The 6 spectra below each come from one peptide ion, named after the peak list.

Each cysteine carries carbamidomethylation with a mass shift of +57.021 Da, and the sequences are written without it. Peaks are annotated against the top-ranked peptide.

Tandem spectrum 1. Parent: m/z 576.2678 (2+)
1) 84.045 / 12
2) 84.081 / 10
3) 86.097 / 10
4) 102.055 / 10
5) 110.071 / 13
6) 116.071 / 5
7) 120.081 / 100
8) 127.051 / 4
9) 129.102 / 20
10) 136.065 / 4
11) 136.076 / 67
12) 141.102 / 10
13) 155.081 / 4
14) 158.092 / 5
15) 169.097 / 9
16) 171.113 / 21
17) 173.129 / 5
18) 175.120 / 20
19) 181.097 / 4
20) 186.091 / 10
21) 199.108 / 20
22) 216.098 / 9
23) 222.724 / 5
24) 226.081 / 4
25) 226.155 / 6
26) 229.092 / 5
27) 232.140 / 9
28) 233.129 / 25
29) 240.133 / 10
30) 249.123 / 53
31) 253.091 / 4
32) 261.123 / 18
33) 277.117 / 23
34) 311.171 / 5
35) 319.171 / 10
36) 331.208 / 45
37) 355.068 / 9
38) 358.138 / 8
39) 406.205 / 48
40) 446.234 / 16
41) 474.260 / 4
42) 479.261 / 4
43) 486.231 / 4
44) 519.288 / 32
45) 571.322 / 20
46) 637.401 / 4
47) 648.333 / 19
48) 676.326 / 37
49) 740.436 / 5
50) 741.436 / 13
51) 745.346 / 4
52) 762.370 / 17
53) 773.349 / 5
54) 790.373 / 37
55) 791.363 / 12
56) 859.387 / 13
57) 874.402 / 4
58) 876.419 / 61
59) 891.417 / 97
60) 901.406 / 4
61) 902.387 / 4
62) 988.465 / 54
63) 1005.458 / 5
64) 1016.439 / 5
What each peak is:
y8 891.417
imm. Y 136.076
y9 988.465
y3 331.208
y7 790.373
y6 676.326
a2 233.129
y1 175.120
b2 261.123
y4 446.234
imm. E-H2O 84.045
imm. E 102.055
y2 232.140
y1-NH3 158.092
y7-NH3 773.349
y8-NH3 874.402
b8-H2O 902.387
y9-NH3++ 486.231
Top candidate: YPTNTEDVGR
Confidence in the match: 99%
Calculated monoisotopic mass: 1150.5255 Da
Matched intensity: 41%
Backbone bonds with an ion: 8 of 9

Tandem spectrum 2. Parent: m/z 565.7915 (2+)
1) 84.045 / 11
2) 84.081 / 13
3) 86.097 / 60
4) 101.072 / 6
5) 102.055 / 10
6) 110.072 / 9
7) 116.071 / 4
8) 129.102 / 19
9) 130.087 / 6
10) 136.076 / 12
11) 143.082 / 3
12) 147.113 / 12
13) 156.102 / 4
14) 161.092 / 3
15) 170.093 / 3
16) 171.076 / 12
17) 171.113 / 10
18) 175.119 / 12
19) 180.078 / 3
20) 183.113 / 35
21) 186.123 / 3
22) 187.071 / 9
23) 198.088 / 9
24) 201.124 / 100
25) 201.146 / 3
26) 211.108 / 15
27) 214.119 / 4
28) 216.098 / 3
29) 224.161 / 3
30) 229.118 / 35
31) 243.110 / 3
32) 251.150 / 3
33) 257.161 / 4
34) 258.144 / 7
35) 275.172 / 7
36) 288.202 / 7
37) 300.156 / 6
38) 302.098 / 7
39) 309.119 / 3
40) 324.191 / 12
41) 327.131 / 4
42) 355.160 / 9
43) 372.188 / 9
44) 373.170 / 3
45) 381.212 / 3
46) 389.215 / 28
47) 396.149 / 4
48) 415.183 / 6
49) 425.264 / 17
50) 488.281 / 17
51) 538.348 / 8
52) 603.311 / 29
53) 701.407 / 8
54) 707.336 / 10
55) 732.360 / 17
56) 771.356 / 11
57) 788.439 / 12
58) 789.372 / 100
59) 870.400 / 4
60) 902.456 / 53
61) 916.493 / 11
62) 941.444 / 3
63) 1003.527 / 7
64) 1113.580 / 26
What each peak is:
y7 789.372
a2 201.124
imm. L/I 86.097
y8 902.456
b2 229.118
y5 603.311
y3 389.215
y1-H2O 129.102
y6 732.360
y4 488.281
b2-H2O 211.108
imm. K-NH3 84.081
y1 147.113
b3-H2O 324.191
imm. E-H2O 84.045
LG internal 171.113
a1 102.055
y3-NH3 372.188
GE internal 187.071
y2-NH3 258.144
y2 275.172
GED internal 302.098
LGED internal 415.183
LGE internal 300.156
imm. Q 101.072
y1-NH3 130.087
VN internal 214.119
y2-H2O 257.161
NQ internal 243.110
VN-CO internal 186.123
b4-H2O 381.212
Top candidate: EVLGEDVNQK
Confidence in the match: 90%
Calculated monoisotopic mass: 1129.5615 Da
Matched intensity: 70%
Backbone bonds with an ion: 8 of 9

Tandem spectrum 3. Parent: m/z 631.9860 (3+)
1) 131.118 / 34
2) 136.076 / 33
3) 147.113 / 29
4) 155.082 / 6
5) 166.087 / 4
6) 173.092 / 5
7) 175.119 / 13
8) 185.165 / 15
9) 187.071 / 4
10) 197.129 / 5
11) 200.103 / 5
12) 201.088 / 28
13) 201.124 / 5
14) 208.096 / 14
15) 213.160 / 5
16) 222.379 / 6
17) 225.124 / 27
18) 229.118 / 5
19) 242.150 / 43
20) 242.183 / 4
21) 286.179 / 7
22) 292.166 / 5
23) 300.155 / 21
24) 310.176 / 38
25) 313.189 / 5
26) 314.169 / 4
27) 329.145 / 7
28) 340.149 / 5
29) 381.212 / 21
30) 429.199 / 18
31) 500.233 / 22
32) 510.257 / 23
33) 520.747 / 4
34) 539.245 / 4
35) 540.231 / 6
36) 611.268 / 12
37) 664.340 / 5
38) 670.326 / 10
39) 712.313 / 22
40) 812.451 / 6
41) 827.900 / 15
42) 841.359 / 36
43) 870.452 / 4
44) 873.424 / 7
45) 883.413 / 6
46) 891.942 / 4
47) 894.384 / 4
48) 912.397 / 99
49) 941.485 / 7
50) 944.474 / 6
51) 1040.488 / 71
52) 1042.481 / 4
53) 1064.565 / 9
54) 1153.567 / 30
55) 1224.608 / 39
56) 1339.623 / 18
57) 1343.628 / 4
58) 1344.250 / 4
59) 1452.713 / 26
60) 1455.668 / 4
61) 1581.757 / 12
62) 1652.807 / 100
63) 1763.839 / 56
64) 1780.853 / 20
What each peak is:
y15 1652.807
y8 912.397
y9 1040.488
y16-NH3 1763.839
b2 242.150
y11 1224.608
y2 310.176
y7 841.359
imm. Y 136.076
y10 1153.567
y1 147.113
AE internal 201.088
b2-NH3 225.124
y13 1452.713
y4 510.257
y6 712.313
LDA internal 300.155
y3 381.212
y16 1780.853
AELD internal 429.199
y12 1339.623
y14 1581.757
y12++ 670.326
QAE internal 329.145
LD internal 229.118
AE-CO internal 173.092
b3 313.189
LD-CO internal 201.124
QA internal 200.103
y2-H2O 292.166
y9++ 520.747
y8-H2O 894.384
DA internal 187.071
AEL internal 314.169
Top candidate: IQAELDALKAESDEAYK
Confidence in the match: 99%
Calculated monoisotopic mass: 1892.9367 Da
Matched intensity: 78%
Backbone bonds with an ion: 15 of 16

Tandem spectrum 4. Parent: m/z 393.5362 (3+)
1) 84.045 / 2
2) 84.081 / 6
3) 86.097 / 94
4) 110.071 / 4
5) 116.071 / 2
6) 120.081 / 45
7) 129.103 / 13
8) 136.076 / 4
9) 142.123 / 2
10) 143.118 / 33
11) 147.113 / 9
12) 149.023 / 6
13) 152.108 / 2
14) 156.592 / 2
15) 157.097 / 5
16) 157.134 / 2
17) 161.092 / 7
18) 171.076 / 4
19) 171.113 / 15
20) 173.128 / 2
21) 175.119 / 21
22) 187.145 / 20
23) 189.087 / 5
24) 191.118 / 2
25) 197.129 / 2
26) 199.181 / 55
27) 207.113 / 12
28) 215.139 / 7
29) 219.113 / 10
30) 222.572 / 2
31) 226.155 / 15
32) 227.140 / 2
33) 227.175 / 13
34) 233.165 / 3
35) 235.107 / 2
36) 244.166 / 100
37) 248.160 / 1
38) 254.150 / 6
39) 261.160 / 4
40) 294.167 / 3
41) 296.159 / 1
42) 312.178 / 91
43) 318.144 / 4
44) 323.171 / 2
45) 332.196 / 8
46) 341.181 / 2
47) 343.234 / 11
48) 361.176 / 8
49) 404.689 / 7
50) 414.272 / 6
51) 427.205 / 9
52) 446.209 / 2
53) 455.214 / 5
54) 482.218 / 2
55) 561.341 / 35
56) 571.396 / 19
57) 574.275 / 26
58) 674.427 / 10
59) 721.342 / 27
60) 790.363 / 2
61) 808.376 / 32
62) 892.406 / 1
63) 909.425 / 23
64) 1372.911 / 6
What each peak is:
imm. L/I 86.097
y2 312.178
imm. F 120.081
GL-CO internal 143.118
y6 808.376
y5 721.342
y4 574.275
y7 909.425
y1 175.119
LT-CO internal 187.145
GL internal 171.113
a2 129.103
SF-CO internal 207.113
y3 427.205
y5++ 361.176
TS-CO internal 161.092
y6++ 404.689
LT internal 215.139
b2 157.097
y7++ 455.214
TS internal 189.087
TS-H2O internal 171.076
imm. H 110.071
y2-H2O 294.167
y6-H2O 790.363
SF internal 235.107
y7-H2O++ 446.209
LT-H2O internal 197.129
y2++ 156.592
Top candidate: VGLTSFFDHR
Confidence in the match: 99%
Calculated monoisotopic mass: 1177.5880 Da
Matched intensity: 59%
Backbone bonds with an ion: 8 of 9

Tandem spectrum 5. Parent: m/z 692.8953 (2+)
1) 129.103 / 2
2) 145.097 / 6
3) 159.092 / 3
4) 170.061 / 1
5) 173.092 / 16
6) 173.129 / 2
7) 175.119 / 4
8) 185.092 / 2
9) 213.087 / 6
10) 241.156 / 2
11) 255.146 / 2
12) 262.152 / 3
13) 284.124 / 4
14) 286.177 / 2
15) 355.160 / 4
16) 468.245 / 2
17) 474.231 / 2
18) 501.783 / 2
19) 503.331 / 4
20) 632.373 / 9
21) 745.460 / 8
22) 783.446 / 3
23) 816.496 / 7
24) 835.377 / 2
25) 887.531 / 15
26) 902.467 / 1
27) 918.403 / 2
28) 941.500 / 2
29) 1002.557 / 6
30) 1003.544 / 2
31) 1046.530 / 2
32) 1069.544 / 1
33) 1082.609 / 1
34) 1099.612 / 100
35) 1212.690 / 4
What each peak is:
y10 1099.612
b2 173.092
y8 887.531
y5 632.373
y6 745.460
y7 816.496
a2 145.097
y9 1002.557
PD internal 213.087
PDA internal 284.124
y1 175.119
y4 503.331
PDAA internal 355.160
y11 1212.690
b3 286.177
PD-CO internal 185.092
PDAAI internal 468.245
y9++ 501.783
Top candidate: TAIPDAAIESIKR
Confidence in the match: 99%
Calculated monoisotopic mass: 1383.7722 Da
Matched intensity: 86%
Backbone bonds with an ion: 9 of 12

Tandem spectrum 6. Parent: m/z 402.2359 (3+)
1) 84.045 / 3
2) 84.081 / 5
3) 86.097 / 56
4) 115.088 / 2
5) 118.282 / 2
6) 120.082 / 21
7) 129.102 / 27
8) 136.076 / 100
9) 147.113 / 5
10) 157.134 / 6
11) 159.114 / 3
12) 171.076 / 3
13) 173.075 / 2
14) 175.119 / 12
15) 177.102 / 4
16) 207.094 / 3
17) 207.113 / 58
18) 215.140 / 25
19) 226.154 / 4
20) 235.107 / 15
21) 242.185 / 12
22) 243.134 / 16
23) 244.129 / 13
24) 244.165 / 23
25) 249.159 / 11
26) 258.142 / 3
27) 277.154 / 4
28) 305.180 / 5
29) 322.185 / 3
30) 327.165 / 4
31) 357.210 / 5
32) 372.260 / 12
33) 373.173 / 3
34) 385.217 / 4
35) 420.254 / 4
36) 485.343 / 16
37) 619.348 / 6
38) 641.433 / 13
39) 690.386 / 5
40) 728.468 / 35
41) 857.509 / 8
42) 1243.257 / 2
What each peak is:
imm. Y 136.076
a2 207.113
imm. L/I 86.097
y7 728.468
y1-H2O 129.102
LE-CO internal 215.140
y2 244.165
LE internal 243.134
y4 485.343
b2 235.107
SGV internal 244.129
y6 641.433
y3 372.260
IK internal 242.185
YL-CO internal 249.159
y8 857.509
y1 147.113
SGVI internal 357.210
imm. K-NH3 84.081
y8-H2O++ 420.254
YL internal 277.154
y2-H2O 226.154
ESGV internal 373.173
imm. E-H2O 84.045
Top candidate: AYLESGVIKPK
Confidence in the match: 99%
Calculated monoisotopic mass: 1203.6863 Da
Matched intensity: 84%
Backbone bonds with an ion: 8 of 10

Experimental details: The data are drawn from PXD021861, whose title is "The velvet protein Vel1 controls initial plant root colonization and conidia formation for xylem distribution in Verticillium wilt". Sample species: Verticillium dahliae JR2. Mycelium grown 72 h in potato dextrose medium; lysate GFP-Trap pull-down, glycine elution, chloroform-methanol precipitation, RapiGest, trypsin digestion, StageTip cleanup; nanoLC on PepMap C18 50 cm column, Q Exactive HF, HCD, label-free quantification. Peptides were generated by digestion with trypsin. The instrument in this experiment was Q Exactive HF. Fragment peaks have been charge-reduced to 1+ wherever their charge could be determined.